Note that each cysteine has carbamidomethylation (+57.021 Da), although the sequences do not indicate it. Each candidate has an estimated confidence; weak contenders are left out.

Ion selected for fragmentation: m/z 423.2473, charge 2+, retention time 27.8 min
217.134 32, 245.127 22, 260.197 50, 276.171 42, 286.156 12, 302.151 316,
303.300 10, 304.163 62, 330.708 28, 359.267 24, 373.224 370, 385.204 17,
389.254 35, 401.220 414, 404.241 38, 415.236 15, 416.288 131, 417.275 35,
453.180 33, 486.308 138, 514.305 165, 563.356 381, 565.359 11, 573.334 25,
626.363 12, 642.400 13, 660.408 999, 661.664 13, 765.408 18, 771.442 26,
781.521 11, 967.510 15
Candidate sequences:
1. GQPFGVIK - low
2. GQPFGVLK - low
Peak labels for the first candidate:
217.134	int(PF-CO)
245.127	int(PF)
260.197	y2
302.151	int(PFG)
330.708	y6 2+
359.267	y3
401.220	int(PFGV)
416.288	y4
514.305	int(PFGVI)
563.356	y5
660.408	y6
771.442	y7-NH3

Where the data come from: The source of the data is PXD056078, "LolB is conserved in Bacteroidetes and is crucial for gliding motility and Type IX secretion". Material from Flavobacterium johnsoniae was analysed. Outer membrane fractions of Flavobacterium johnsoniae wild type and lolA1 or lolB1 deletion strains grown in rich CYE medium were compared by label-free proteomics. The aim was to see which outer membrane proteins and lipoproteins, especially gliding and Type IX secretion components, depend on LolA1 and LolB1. Digestion: trypsin. Instrument = timsTOF Pro.